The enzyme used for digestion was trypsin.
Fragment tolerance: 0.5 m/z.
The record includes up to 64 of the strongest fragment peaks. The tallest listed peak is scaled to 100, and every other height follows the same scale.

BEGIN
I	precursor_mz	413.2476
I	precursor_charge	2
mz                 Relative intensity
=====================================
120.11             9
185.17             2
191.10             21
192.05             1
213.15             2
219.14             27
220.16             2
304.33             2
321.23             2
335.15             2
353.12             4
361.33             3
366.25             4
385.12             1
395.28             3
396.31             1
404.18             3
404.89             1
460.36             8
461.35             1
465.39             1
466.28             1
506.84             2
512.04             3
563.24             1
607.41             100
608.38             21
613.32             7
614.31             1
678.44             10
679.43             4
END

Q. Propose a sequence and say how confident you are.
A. {"FAFVTLK": "99%"}

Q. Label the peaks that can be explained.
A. 191.10 = a2, 219.14 = b2, 361.33 = y3, 366.25 = b3, 404.18 = parent-H2O++, 460.36 = y4, 461.35 = y4 M+1, 607.41 = y5, 608.38 = y5 M+1, 678.44 = y6, 679.43 = b6

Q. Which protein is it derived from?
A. Large ribosomal subunit protein uL23m (A0A8W8J2P2), residues 124 to 130 (shared; other genes: 5).

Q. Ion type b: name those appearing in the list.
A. b2, b3 and b6.

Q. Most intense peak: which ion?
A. The ion y5 gives the peak at m/z 607.41; it corresponds to the last 5 residues (FVTLK), charge 1+.